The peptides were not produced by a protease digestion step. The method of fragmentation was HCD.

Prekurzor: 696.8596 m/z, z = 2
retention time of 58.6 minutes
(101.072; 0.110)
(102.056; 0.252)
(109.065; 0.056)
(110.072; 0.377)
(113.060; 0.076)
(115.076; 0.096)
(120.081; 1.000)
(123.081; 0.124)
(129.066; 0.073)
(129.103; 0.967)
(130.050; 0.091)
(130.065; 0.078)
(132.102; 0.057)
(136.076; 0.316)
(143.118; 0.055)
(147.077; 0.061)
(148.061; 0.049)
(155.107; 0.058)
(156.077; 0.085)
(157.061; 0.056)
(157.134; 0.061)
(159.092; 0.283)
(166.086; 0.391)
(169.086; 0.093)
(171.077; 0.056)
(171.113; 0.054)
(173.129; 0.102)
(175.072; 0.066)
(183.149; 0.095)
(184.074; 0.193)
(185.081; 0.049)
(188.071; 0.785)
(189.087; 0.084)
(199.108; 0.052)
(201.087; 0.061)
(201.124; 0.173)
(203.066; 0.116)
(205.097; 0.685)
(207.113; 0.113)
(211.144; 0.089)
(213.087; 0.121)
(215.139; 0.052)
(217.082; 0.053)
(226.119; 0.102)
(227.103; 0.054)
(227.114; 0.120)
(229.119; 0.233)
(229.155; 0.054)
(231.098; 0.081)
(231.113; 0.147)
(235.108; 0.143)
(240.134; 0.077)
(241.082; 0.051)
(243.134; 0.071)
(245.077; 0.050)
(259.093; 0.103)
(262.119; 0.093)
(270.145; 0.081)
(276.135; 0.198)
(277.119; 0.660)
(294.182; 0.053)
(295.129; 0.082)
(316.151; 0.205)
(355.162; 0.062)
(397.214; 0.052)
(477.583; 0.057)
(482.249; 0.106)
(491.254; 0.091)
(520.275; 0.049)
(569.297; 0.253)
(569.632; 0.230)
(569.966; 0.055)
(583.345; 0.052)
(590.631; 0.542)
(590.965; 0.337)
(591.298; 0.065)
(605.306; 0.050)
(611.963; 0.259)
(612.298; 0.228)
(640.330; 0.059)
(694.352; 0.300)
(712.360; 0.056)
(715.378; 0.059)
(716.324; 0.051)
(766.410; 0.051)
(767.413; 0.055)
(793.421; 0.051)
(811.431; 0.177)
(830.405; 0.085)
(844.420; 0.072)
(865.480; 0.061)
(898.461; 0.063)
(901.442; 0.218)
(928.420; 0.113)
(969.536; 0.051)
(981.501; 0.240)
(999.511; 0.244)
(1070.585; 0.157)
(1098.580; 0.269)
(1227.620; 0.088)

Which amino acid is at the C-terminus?
Phenylalanine, symbol F.

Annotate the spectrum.
y1: 166.09
y2: 295.13
b2: 259.09
b6: 712.36
b7: 811.43
b8: 898.46
b9: 999.51
b10: 1098.58
b11: 1227.62
y2-H2O: 277.12
b2-H2O: 241.08
b6-H2O: 694.35
b7-H2O: 793.42
b7-H2O++: 397.21
b9-H2O: 981.50
b9-H2O++: 491.25
b11-H2O++: 605.31
a1: 102.06
a2: 231.10
a10: 1070.59
imm F: 120.08

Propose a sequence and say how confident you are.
{"EEPRTVVSTVEF": "99%"}

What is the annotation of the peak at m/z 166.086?
The signal at m/z 166.086 is annotated y1: the last residue (F), charge 1+.